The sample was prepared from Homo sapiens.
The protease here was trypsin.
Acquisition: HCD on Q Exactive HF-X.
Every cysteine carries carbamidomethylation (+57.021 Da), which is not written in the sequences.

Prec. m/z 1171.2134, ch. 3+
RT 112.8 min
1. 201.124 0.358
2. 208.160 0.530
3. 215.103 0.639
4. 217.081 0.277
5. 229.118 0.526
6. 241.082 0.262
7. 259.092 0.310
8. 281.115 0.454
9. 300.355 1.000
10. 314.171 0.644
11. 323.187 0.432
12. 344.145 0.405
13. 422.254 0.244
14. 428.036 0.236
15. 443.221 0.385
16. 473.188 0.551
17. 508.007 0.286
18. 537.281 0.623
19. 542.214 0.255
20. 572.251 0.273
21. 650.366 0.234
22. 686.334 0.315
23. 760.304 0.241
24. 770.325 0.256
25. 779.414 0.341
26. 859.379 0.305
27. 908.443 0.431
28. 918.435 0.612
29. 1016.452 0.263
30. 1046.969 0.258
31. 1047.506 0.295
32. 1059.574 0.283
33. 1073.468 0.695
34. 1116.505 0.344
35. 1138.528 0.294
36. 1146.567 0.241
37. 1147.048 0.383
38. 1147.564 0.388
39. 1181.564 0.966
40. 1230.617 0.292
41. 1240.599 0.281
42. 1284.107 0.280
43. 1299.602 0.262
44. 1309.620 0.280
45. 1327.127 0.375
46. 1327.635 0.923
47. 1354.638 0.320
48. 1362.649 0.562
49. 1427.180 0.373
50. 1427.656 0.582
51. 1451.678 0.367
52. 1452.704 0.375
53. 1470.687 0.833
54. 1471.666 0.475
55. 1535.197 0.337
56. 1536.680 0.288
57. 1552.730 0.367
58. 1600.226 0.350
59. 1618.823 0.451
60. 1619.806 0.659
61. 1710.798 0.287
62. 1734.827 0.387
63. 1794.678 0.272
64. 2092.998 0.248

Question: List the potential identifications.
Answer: VDVEESEASSSVSISHSASATGNVCIEEIDVDGK[Label:2H(4)]
Est. probability: 0.99
Other possibilities: none

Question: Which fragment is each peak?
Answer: y10 = 1181.564, y26²⁺ M+1 = 1327.635, y29²⁺ = 1470.687, b3 = 314.171, b2 = 215.103, y5 = 537.281, y27²⁺ = 1362.649, int DVEE = 473.188, y2 = 208.160, int VE = 229.118, y3 = 323.187, y8 = 908.443, int DVE = 344.145, b4 = 443.221, y22²⁺ = 1147.048, y26²⁺ = 1327.127, y28²⁺ = 1427.180, y13 = 1451.678, y14 = 1552.730, int SI = 201.124, b23²⁺ = 1116.505, y7 = 779.414, y30²⁺ = 1535.197, int EE = 259.092, b8 = 859.379, y22-NH3²⁺ = 1138.528, b30-H2O²⁺ = 1536.680, y16 = 1710.798, int ES = 217.081, b5 = 572.251, int EE-H2O = 241.082, b7-H2O = 770.325, y20 = 2092.998, y4 = 422.254, y6 = 650.366

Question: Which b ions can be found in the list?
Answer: b2, b3, b4, b5, b8 and b23.

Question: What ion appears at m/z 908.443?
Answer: The ion y8 accounts for m/z 908.443: the last 8 residues (EEIDVDGK), charge 1+.

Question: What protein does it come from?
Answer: Lamin-B1 (LMNB1, P20700), residues 419 to 452.

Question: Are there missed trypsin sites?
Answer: Zero missed sites.